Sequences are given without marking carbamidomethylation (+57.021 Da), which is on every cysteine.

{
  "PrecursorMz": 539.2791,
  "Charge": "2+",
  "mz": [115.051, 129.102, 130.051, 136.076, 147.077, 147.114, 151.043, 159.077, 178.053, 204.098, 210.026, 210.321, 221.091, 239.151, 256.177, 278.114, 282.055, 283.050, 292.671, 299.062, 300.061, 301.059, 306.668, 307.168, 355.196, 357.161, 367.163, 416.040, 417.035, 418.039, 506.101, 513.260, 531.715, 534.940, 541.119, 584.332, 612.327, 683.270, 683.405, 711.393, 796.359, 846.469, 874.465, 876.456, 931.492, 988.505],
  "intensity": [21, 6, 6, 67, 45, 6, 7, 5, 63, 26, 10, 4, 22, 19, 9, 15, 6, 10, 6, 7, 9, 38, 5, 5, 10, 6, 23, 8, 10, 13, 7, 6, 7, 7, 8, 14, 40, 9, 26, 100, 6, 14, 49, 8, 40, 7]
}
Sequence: VRPCVVYGGA
Probability: 99%
Modified residues: only the fixed ones
Formula: C47H76N14O13S
Mass error: -0.0 ppm
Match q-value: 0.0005
Specificity: one end was not made by the enzyme
Stretches of unproven order: V1-R2, P3-C4
Assignments: 115.05 internal GG, 136.08 imm. Y, 147.08 y2, 204.10 y3, 221.09 internal YG, 239.15 b2-NH3, 256.18 b2, 278.11 internal YGG, 306.67 b5^2+, 357.16 internal PCV, 367.16 y4, 513.26 b4, 584.33 a5, 612.33 b5, 683.41 a6, 711.39 b6, 846.47 a7, 874.47 b7, 931.49 b8, 988.51 b9

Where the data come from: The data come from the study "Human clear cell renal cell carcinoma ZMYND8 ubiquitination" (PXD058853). Sample species: Homo sapiens. Sample details: strain: HEK293T; material: cell lysate immunoprecipitate; genotype: overexpression of tagged ZMYND8, ubiquitin and SPOP. Proteolysis: trypsin. The instrument used was LTQ Orbitrap Elite. Multiply charged fragments may be listed at their singly charged m/z, since the data were charge-deconvoluted.